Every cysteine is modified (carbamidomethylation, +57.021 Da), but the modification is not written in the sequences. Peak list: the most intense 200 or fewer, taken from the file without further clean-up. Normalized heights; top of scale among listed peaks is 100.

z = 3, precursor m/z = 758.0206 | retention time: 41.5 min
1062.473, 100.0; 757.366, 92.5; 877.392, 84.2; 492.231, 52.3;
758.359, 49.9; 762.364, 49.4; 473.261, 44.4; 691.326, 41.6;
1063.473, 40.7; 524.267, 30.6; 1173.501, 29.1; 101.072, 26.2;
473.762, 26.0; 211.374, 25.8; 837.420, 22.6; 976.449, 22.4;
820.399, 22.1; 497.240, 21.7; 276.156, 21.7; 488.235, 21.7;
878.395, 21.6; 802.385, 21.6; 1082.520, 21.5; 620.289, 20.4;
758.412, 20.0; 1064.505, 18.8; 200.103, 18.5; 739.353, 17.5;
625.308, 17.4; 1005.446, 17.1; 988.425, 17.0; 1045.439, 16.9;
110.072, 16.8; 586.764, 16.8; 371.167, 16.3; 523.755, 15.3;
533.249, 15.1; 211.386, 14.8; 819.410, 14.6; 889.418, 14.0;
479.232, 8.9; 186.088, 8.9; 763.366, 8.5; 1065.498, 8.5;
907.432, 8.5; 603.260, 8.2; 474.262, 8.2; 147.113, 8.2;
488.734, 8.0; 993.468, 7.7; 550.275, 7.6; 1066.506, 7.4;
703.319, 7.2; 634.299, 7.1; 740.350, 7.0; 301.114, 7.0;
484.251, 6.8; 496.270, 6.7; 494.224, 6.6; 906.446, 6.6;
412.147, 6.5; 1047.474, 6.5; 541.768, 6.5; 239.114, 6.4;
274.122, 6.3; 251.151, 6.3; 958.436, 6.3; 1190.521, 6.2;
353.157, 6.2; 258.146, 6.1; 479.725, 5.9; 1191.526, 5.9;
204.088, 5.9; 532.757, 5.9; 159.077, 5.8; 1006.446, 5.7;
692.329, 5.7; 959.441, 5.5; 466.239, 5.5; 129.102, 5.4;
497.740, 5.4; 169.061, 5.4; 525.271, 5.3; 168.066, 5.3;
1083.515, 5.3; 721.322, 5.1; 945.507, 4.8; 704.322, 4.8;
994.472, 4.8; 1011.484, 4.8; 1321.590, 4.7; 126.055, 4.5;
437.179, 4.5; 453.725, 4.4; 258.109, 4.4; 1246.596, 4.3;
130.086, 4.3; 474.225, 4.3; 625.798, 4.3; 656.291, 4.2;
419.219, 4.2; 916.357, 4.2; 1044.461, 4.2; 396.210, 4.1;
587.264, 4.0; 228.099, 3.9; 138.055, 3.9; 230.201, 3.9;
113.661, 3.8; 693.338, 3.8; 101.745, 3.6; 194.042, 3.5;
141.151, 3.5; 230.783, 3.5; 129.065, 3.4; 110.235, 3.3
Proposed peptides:
  QGNLHTSVSSAQGQDAAQSEEK	secure
Modifications: none
Formula: C90H146N30O39
Mass error: +1.6 ppm
Backbone bonds with an ion: 14 of 21
Source protein: Cornulin (CRNN, Q9UBG3)
Neutral mass: 2271.040 Da
Order not shown by the fragments: Q1-G2, N3-H5, T6-V8, S19-E20
What each peak is: 101.072 [a1] | 110.072 [immonium H] | 129.102 [y1-H2O] | 130.086 [y1-NH3] | 147.113 [y1] | 159.077 [int(SA)] | 169.061 [b2-NH3] | 186.088 [b2] | 200.103 [int(AQ)] | 239.114 [int(HT)] | 251.151 [int(LH)] | 258.109 [int(DAA)] | 258.146 [y2-H2O] | 276.156 [y2] | 301.114 [int(GQD)] | 419.219 [b8(2+)] | 453.725 [b9-H2O(2+)] | 466.239 [int(NLHT)] | 474.225 [y4-H2O] | 492.231 [y4] | 494.224 [y9-H2O(2+)] | 497.240 [b10-H2O(2+)] | 497.740 [b10-H2O(2+) M+1] | 532.757 [b11-H2O(2+)] | 533.249 [b5-NH3] | 541.768 [b11(2+)] | 550.275 [b5] | 586.764 [y11-H2O(2+)] | 587.264 [y11-H2O(2+) M+1] | 603.260 [y5-NH3] | 620.289 [y5] | 625.308 [b13-H2O(2+)] | 625.798 [b13-NH3(2+)] | 634.299 [b13(2+)] | 691.326 [y6] | 692.329 [y6 M+1] | 693.338 [y6 M+2] | 721.322 [b7-NH3] | 762.364 [y7] | 763.366 [y7 M+1] | 819.410 [b8-H2O] | 820.399 [b8-NH3] | 837.420 [b8] | 877.392 [y8] | 878.395 [y8 M+1] | 906.446 [b9-H2O] | 907.432 [b9-NH3] | 988.425 [y9-NH3] | 993.468 [b10-H2O] | 994.472 [b10-H2O M+1] | 1005.446 [y9] | 1006.446 [y9 M+1] | 1011.484 [b10] | 1044.461 [y10-H2O] | 1045.439 [y10-NH3] | 1062.473 [y10] | 1063.473 [y10 M+1] | 1064.505 [b11-H2O] | 1082.520 [b11] | 1083.515 [b11 M+1] | 1173.501 [y11-NH3] | 1190.521 [y11] | 1191.526 [y11 M+1]

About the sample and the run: Source species: Homo sapiens. Sample conditions: material: stimulated saliva; extract: LysC and trypsin digest; method: nano-LC C18 reversed phase, Q Exactive HF, top12 DDA HCD. The spectra were recorded with HCD fragmentation.